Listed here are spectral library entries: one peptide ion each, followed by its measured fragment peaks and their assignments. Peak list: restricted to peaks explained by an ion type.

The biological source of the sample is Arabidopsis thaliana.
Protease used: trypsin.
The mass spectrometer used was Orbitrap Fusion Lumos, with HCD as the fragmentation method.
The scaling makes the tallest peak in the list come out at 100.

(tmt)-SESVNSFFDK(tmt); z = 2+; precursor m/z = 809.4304
#1 230.170 -> I=95 cleaved tag
#2 317.201 -> I=16 b1+
#3 376.275 -> I=100 y1+
#4 418.248 -> I=10 a2+
#5 446.243 -> I=17 b2+
#6 491.302 -> I=8 y2+
#7 533.275 -> I=30 b3+
#8 604.349 -> I=10 a4+
#9 632.343 -> I=16 b4+
#10 638.369 -> I=15 y3+
#11 746.389 -> I=17 b5+
#12 785.439 -> I=11 y4+
#13 800.422 -> I=27 precursor-H2O++
#14 800.917 -> I=28 precursor-NH3++
#15 833.414 -> I=15 b6+
#16 872.469 -> I=14 y5+
#17 962.480 -> I=10 b7-H2O+
#18 980.484 -> I=12 b7+
#19 986.513 -> I=23 y6+
#20 1127.550 -> I=16 b8+
#21 1172.609 -> I=16 y8+
#22 1242.578 -> I=32 b9+
#23 1301.645 -> I=10 y9+
Confidence in the match: near certain, 99%

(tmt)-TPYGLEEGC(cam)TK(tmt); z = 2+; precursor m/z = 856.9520
#1 230.170 -> I=93 cleaved tag
#2 303.223 -> I=41 a1+
#3 318.144 -> I=12 internal PYG
#4 331.218 -> I=73 b1+
#5 376.276 -> I=23 y1+
#6 477.324 -> I=19 y2+
#7 560.270 -> I=6 internal PYGLE
#8 563.341 -> I=8 a3+
#9 591.335 -> I=13 b3+
#10 637.355 -> I=9 y3+
#11 648.356 -> I=10 b4+
#12 694.377 -> I=34 y4+
#13 733.444 -> I=7 a5+
#14 761.440 -> I=8 b5+
#15 823.418 -> I=30 y5+
#16 847.946 -> I=16 precursor-H2O++
#17 890.482 -> I=16 b6+
#18 934.447 -> I=6 y6-H2O+
#19 952.461 -> I=26 y6+
#20 1019.523 -> I=7 b7+
#21 1065.544 -> I=12 y7+
#22 1076.550 -> I=5 b8+
#23 1122.566 -> I=34 y8+
#24 1285.627 -> I=14 y9+
#25 1364.666 -> I=5 y10-H2O+
#26 1365.665 -> I=6 y10-NH3+
#27 1382.682 -> I=100 y10+
Confidence in the match: near certain, 99%

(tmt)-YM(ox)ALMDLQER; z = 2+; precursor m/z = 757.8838
#1 136.076 -> I=7 immonium Y
#2 175.119 -> I=10 y1+
#3 230.171 -> I=19 cleaved tag
#4 365.240 -> I=18 a1+
#5 393.235 -> I=6 b1+
#6 476.272 -> I=2 b2-CH4SO+
#7 545.306 -> I=19 y4+
#8 547.309 -> I=3 b3-CH4SO+
#9 660.394 -> I=3 b4-CH4SO+
#10 725.884 -> I=100 precursor-CH4SO++
#11 791.439 -> I=2 b5-CH4SO+
#12 887.437 -> I=3 y7-NH3+
#13 904.454 -> I=4 y7+
#14 906.462 -> I=14 b6-CH4SO+
#15 970.461 -> I=6 b6+
#16 975.495 -> I=4 y8+
#17 1019.547 -> I=2 b7-CH4SO+
#18 1058.532 -> I=8 y9-CH4SO+
#19 1276.640 -> I=2 b9-CH4SO+
Confidence in the match: near certain, 99%

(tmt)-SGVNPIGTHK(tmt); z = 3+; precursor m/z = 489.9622
#1 110.071 -> I=15 immonium H
#2 230.170 -> I=25 cleaved tag
#3 257.171 -> I=13 y2++
#4 268.166 -> I=2 internal PIG
#5 307.695 -> I=3 y3++
#6 317.202 -> I=2 b1+
#7 327.200 -> I=2 y4-H2O++
#8 336.206 -> I=5 y4++
#9 374.224 -> I=11 b2+
#10 376.276 -> I=36 y1+
#11 432.267 -> I=2 y6-H2O++
#12 441.275 -> I=2 y6++
#13 441.775 -> I=3 y6++ isotope
#14 445.298 -> I=6 a3+
#15 473.293 -> I=23 b3+
#16 483.959 -> I=2 precursor-H2O+++
#17 513.335 -> I=18 y2+
#18 559.341 -> I=6 a4+
#19 587.336 -> I=100 b4+
#20 614.382 -> I=7 y3+
#21 653.394 -> I=7 y4-H2O+
#22 671.404 -> I=42 y4+
#23 684.388 -> I=2 b5+
#24 769.477 -> I=2 a6+
#25 784.488 -> I=3 y5+
#26 797.474 -> I=3 b6+
#27 854.494 -> I=4 b7+
#28 955.542 -> I=2 b8+
Confidence in the match: near certain, 99%

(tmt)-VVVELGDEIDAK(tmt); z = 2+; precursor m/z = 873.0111
#1 230.170 -> I=100 cleaved tag
#2 301.244 -> I=30 a1+
#3 329.239 -> I=68 b1+
#4 376.276 -> I=53 y1+
#5 400.313 -> I=10 a2+
#6 428.308 -> I=58 b2+
#7 447.313 -> I=91 y2+
#8 499.381 -> I=6 a3+
#9 527.376 -> I=37 b3+
#10 562.341 -> I=21 y3+
#11 628.424 -> I=8 a4+
#12 656.419 -> I=56 b4+
#13 675.425 -> I=14 y4+
#14 769.503 -> I=23 b5+
#15 786.457 -> I=13 y5-H2O+
#16 804.466 -> I=26 y5+
#17 826.524 -> I=6 b6+
#18 864.006 -> I=13 precursor-H2O++
#19 919.495 -> I=7 y6+
#20 941.550 -> I=23 b7+
#21 976.515 -> I=34 y7+
#22 1070.589 -> I=16 b8+
#23 1089.600 -> I=20 y8+
#24 1200.627 -> I=8 y9-H2O+
#25 1218.639 -> I=19 y9+
#26 1298.702 -> I=25 b10+
#27 1317.708 -> I=24 y10+
#28 1369.751 -> I=9 b11+
#29 1416.775 -> I=18 y11+
Confidence in the match: near certain, 99%